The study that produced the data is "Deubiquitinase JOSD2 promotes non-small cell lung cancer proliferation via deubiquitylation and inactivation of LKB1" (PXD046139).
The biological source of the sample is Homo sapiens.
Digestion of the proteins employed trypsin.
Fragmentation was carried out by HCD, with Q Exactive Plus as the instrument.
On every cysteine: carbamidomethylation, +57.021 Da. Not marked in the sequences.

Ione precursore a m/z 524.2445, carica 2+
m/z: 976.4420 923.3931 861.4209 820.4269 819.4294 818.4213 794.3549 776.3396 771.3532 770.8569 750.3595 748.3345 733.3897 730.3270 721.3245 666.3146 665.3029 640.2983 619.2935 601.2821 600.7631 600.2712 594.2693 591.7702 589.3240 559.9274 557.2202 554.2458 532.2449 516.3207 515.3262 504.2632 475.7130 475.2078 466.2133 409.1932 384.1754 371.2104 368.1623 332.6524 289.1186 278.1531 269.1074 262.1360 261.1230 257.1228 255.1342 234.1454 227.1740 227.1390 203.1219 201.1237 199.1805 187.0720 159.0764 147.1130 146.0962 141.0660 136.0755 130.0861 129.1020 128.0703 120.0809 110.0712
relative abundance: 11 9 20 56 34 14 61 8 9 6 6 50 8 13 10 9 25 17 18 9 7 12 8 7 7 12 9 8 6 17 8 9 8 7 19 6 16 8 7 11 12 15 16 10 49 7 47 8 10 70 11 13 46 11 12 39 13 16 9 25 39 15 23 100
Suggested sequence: ADIEDELDK
Confidence in the match: very strong
Modified residues: none; Chemical formula: C43H70N10O20; Share of listed intensity explained: 22%; Backbone bonds with an ion: 7 of 8; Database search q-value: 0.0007; Neutral mass: 1046.474 Da
Assigned peaks: 147.11 = y1, 262.14 = y2, 504.26 = y4, 619.29 = y5, 748.33 = y6, 861.42 = y7, 976.44 = y8, 187.07 = b2, 129.10 = y1-H2O, 130.09 = y1-NH3, 601.28 = y5-H2O, 730.33 = y6-H2O, 159.08 = a2